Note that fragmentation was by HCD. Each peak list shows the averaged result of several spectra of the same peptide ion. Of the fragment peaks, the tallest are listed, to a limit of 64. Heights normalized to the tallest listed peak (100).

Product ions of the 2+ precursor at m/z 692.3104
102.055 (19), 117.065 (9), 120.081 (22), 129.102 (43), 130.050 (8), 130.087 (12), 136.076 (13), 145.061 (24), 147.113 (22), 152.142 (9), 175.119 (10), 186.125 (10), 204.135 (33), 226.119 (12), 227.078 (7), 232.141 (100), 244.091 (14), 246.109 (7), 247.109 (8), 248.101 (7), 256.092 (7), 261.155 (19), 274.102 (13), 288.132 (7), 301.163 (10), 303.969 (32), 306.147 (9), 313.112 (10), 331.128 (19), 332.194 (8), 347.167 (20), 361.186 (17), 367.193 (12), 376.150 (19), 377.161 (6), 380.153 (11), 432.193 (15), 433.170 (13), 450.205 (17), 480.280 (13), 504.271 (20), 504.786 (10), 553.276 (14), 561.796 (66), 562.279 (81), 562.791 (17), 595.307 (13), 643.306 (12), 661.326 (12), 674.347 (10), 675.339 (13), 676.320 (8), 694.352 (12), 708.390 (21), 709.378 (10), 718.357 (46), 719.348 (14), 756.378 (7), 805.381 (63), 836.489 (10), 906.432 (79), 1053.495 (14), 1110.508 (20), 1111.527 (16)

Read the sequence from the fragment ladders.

Precursor at m/z 692.3104 and 2+, hence neutral mass 1382.606 Da.

Reading from the C-terminal end, the y series starts at water plus a proton (19.018):
y1 175.119: +156.101 = R
y2 232.141: +57.022 = G
y3 347.167: +115.026 = possibly D
y 661.326: +314.159 = a gap that fits K + W (order open)
y 718.357: +57.031 = G
y 805.381: +87.024 = S
y 906.432: +101.051 = T
y 1053.495: +147.063 = F
y 1110.508: +57.013 = G
Gap from the last y ion to MH+: 273.11 = a gap that fits S + W (order open)

The b-ion series, read from the N-terminus, with a start of 1.007 (one proton):
b2 145.061: +144.054 = a gap that fits G + S (order open)
b3 274.102: +129.041 = E
b4 331.128: +57.026 = G

Reading, N- to C-terminus: <144.054>EGFTSG<314.159><115.026>GR (unresolved stretches are given as masses).

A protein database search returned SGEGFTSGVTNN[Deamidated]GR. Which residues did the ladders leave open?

SG accounts for the 144.054 gap (calc. 144.053).
VTN accounts for the 314.159 gap (calc. 314.159).
N[Deamidated] accounts for the 115.026 gap (calc. 115.027).
The whole peptide comes to 1382.606 Da, against 1382.606 measured.

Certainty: firm
Peak assignments: 102.055 imm(E), 117.065 a2, 120.081 imm(F), 145.061 b2, 175.119 y1, 232.141 y2, 244.091 int GEG, 246.109 a3, 256.092 b3-18, 274.102 b3, 288.132 int GFT-18, 306.147 int GFT, 313.112 b4-18, 331.128 b4, 347.167 y3, 643.306 y6-18, 661.326 y6, 718.357 y7, 805.381 y8, 906.432 y9, 1053.495 y10, 1110.508 y11, 1111.527 y11 isotope